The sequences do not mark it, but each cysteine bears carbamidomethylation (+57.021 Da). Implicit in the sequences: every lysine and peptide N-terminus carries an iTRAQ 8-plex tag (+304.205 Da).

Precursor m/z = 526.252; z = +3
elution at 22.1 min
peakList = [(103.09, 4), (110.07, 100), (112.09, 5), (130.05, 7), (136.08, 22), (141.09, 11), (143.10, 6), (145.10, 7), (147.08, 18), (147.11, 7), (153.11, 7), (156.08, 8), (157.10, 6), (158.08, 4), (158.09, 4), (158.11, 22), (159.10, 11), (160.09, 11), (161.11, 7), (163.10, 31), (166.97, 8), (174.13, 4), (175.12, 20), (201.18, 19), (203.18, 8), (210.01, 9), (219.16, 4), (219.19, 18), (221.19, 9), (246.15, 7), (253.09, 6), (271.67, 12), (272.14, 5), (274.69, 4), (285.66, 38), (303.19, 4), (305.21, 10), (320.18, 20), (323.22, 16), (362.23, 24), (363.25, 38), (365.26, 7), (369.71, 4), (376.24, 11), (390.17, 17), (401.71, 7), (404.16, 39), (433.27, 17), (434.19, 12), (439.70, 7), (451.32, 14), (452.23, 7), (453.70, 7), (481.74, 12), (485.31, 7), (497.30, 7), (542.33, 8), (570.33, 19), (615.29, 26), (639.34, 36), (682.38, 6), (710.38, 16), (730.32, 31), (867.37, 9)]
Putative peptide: GYNAHDYYNR 0.99
PTMs: only the fixed ones
Molecular formula: C63[13C]7H97N20[15N]O21
Monoisotopic mass: 1575.7373 Da
Intensity explained: 38%
Bond coverage: 7 of 9
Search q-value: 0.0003
Peak assignments: 110.07 is imm H | 112.09 is imm R-NH3 | 136.08 is imm Y | 158.09 is y1-NH3 | 175.12 is y1 | 272.14 is y2-NH3 | 362.23 is b1 | 434.19 is y6^2 | 452.23 is y3 | 481.74 is b6^2 | 497.30 is a2 | 615.29 is y4 | 639.34 is b3 | 682.38 is a4 | 710.38 is b4 | 730.32 is y5 | 867.37 is y6

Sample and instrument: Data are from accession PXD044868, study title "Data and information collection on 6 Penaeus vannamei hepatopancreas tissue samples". Biological source: Penaeus vannamei. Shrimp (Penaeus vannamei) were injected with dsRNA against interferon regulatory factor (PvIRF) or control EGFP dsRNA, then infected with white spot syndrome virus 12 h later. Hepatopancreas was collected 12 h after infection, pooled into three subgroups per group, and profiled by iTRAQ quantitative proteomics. The proteins underwent trypsin digestion. These spectra were measured on Q Exactive HF.